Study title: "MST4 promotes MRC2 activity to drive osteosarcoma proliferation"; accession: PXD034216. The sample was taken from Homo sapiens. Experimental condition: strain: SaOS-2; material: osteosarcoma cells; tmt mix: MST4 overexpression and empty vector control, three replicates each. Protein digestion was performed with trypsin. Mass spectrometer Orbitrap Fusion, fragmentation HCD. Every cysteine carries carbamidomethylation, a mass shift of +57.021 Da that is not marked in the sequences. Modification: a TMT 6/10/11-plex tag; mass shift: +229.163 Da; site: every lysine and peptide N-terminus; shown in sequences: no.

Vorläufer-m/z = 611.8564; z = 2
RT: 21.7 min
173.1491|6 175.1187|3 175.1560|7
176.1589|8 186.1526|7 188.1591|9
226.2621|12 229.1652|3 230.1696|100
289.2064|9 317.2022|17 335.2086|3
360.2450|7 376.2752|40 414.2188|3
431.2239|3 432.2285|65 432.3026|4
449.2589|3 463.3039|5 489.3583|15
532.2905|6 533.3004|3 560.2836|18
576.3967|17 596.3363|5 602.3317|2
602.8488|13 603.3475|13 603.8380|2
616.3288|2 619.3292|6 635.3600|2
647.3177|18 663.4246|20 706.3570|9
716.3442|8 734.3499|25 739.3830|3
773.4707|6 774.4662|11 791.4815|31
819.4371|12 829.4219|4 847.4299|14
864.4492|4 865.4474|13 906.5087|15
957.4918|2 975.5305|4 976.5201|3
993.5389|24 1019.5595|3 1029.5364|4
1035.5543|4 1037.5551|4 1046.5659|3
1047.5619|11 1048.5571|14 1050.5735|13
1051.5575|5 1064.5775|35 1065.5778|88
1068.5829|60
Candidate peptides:
- SDQSSLK, firm, 99%
Elemental formula: C46[13C]8H93N11[15N]2O18
Calculated mass: 1221.6971 Da
Error: +1.0 ppm
Matched intensity: 54%
Bond coverage: 6 of 6
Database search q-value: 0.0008
From protein: 3'-5' RNA helicase YTHDC2 (YTHDC2, Q9H6S0)
Location: 1248-1254
Taxon: Homo sapiens
Measured neutral mass: 1221.698 Da
Residues the ladder does not order: none
Fragment annotation: 376.2752 is y1+ | 489.3583 is y2+ | 576.3967 is y3+ | 663.4246 is y4+ | 791.4815 is y5+ | 906.5087 is y6+ | 317.2022 is b1+ | 432.2285 is b2+ | 560.2836 is b3+ | 647.3177 is b4+ | 734.3499 is b5+ | 847.4299 is b6+ | 773.4707 is y5-H2O+ | 414.2188 is b2-H2O+ | 716.3442 is b5-H2O+ | 829.4219 is b6-H2O+ | 289.2064 is a1+ | 532.2905 is a3+ | 706.3570 is a5+ | 819.4371 is a6+ | 602.8488 is prec-H2O++ | 603.3475 is prec-NH3++ | 230.1696 is intact tag